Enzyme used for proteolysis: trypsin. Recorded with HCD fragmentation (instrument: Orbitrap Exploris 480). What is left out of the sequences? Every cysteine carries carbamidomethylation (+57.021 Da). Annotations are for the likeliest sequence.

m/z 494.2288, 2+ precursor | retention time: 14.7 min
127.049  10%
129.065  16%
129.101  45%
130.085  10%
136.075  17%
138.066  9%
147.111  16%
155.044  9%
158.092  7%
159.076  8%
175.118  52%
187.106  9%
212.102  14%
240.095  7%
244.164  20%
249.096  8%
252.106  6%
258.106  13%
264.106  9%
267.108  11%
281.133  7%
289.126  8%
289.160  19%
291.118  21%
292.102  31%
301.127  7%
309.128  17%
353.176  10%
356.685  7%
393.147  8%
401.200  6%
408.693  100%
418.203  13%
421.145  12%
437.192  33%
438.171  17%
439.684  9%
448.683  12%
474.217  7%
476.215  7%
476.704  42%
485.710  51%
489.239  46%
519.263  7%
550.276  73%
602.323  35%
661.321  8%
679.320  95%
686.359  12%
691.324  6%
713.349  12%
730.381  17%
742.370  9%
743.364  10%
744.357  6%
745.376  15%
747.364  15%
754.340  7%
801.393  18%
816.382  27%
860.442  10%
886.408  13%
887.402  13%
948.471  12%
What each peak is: 408.693 [y6++], 679.320 [y5+], 550.276 [y4+], 175.118 [y1+], 485.710 [precursor-NH3++], 437.192 [y3+], 292.102 [b3-NH3+], 816.382 [y6+], 291.118 [b3-H2O+], 309.128 [b3+], 438.171 [b4+], 421.145 [b4-NH3+], 267.108 [int HE], 155.044 [b2-NH3+], 661.321 [y5-H2O+], 289.126 [y2-NH3+], 249.096 [int HE-H2O], 158.092 [y1-NH3+], 281.133 [a3+], 252.106 [int NH]
Top candidate: GNHEIMMR
Assignment confidence: 0.99
Molecular formula: C39H66N14O12S2
Theoretical neutral mass: 986.4426 Da
Precursor mass error: +0.4 ppm
Share of listed intensity explained: 49%
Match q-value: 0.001
Order not fixed by the main ion series: G1-N2
Probably mixed in: GAEQLAEGGR, 2+, precursor 494.25. Ions: 129.065 [b2+], 258.106 [b3+], 289.160 [y3+], 418.203 [y4+], 489.239 [y5+], 602.323 [y6+], 730.381 [y7+]